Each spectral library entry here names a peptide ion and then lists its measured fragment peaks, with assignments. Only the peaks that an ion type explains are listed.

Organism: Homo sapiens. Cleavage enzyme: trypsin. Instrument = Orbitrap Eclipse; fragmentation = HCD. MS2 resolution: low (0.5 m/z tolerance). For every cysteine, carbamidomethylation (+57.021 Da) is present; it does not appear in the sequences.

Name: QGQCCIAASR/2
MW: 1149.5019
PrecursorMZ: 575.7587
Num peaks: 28
101.0 8 a1
168.0 4 b2-H2O
175.1 7 y1
186.0 6 b2
244.2 2 y2-H2O
245.2 2 y2-NH3
262.2 13 y2
297.2 17 b3-NH3
314.1 8 b3
333.1 16 y3
404.2 34 y4
405.2 6 y4 isotope
419.3 6 y7++
457.1 11 b4-NH3
458.0 3 b4-NH3 isotope
474.2 15 b4
517.5 20 y5
518.4 5 y5 isotope
566.9 100 prec-H2O++
617.2 3 b5-NH3
677.4 26 y6
678.3 6 y6 isotope
730.3 3 b6-NH3
837.4 20 y7
838.4 6 y7 isotope
965.5 5 y8
966.6 2 y8 isotope
1022.5 3 y9
Estimated confidence: 99%